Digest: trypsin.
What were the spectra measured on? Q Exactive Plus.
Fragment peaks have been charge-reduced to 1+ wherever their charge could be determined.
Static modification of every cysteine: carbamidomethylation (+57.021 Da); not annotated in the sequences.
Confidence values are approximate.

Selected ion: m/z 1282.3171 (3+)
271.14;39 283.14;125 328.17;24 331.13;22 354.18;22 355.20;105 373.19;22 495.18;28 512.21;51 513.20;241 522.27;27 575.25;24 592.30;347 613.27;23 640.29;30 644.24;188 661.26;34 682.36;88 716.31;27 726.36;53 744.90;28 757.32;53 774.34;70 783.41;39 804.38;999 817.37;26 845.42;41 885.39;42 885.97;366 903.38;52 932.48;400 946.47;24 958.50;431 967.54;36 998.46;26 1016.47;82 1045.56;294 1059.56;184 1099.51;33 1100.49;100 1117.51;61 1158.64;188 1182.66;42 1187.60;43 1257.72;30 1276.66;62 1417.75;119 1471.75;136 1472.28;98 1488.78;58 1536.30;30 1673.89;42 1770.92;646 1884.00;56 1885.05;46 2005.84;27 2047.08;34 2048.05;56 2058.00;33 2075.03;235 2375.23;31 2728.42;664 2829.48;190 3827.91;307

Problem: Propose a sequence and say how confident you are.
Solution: {"QAAGSDMLEITPEKPMVYLPGQACVLLKPDSQTTR": 0.99}

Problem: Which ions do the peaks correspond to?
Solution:
* 592.30 = y5
* 804.38 = y7 +PD
* 932.48 = y8 +K
* 1045.56 = y9 +L
* 1158.64 = y10 +L
* 1257.72 = y11 +V
* 1417.75 = y12 +C
* 1488.78 = y13 +A
* 744.90 = y13++
* 1673.89 = y15 +GQ
* 1770.92 = y16 +P
* 885.97 = y16++
* 1884.00 = y17 +L
* 2047.08 = y18 +Y
* 1187.60 = y21++ +PMV
* 2728.42 = y24 +PEK
* 2829.48 = y25 +T
* 1471.75 = y26++ +I
* 1536.30 = y27++ +E
* 271.14 = b3 +QAA
* 661.26 = b7
* 774.34 = b8 +L
* 903.38 = b9 +E
* 1016.47 = b10 +I
* 1117.51 = b11 +T
* 2075.03 = b19
* 512.21 = b6-H2O
* 513.20 = b6-NH3
* 644.24 = b7-NH3
* 757.32 = b8-NH3
* 885.39 = b9-H2O
* 998.46 = b10-H2O
* 1099.51 = b11-H2O
* 1100.49 = b11-NH3
* 2058.00 = b19-NH3
* 283.14 = PGQ internal
* 328.17 = PMV internal
* 331.13 = DSQ internal
* 354.18 = PGQA internal
* 355.20 = PEK internal
* 373.19 = CVL internal
* 682.36 = PEKPMV internal

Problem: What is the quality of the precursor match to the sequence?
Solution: The computed m/z is 1282.3142; the error is therefore +2.2 ppm.

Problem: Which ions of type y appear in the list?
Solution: y5, y7, y8, y9, y10, y11, y12, y13, y15, y16, y17, y18, y21, y24, y25, y26 and y27.

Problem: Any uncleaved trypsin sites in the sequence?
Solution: It has none.

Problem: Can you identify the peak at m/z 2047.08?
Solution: The peak at m/z 2047.08 belongs to y18, i.e. the last 18 residues (YLPGQACVLLKPDSQTTR), charge 1+.